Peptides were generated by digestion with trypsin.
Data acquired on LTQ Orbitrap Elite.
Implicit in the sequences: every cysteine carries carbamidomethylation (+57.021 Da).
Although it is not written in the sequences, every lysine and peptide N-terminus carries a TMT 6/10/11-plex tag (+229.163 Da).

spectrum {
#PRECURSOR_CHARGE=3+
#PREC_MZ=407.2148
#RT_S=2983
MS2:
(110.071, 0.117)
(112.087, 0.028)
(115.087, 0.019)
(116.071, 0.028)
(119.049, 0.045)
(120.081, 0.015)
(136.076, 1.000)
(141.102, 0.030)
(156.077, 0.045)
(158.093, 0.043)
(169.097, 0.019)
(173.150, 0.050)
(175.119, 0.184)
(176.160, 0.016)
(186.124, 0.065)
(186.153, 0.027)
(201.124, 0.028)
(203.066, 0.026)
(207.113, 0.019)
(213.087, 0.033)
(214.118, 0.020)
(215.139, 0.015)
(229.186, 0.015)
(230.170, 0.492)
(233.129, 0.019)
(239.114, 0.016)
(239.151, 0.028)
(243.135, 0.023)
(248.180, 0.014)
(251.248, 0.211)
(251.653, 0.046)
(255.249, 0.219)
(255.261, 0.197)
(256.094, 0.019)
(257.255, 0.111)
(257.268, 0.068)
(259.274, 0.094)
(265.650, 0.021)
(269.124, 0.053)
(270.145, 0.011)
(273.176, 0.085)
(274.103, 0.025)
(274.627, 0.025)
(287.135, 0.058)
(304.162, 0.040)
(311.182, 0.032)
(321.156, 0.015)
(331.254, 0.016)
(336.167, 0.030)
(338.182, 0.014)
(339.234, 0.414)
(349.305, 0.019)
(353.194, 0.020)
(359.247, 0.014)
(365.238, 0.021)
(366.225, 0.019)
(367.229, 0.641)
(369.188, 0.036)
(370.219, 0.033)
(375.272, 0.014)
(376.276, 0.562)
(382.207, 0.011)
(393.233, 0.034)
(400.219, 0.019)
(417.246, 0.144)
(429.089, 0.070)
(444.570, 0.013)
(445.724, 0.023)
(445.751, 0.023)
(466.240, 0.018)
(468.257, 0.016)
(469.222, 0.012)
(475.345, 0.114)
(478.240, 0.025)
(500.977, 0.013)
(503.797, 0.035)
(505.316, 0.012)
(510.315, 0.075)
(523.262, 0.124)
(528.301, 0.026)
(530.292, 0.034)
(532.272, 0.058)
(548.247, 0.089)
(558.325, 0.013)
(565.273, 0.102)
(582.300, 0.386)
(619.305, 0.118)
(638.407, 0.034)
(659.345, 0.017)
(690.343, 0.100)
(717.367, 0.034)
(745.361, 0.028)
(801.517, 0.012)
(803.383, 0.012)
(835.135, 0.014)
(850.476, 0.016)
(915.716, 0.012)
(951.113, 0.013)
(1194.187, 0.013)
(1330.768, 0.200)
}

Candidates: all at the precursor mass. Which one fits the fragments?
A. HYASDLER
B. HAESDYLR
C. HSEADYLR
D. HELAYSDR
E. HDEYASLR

Answer: A
Ion matches (b and y): 11 for A, 3 for B, 3 for C, 3 for D and 3 for E.

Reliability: near certain, 99%
Peak identities: imm(H) (110.071) | imm(R-NH3) (112.087) | imm(Y) (136.076) | y1-NH3 (158.093) | y1 (175.119) | internal-SD (203.066) | internal-LE-CO (215.139) | whole tag (230.170) | internal-LE (243.135) | internal-ASD-H2O (256.094) | b2(2+) (265.650) | internal-ASD (274.103) | y2-NH3 (287.135) | y2 (304.162) | a1 (339.234) | b1 (367.229) | y3-NH3 (400.219) | y3 (417.246) | b7(2+) (523.262) | b2 (530.292) | y4 (532.272) | y5 (619.305) | y6 (690.343) | b5 (803.383)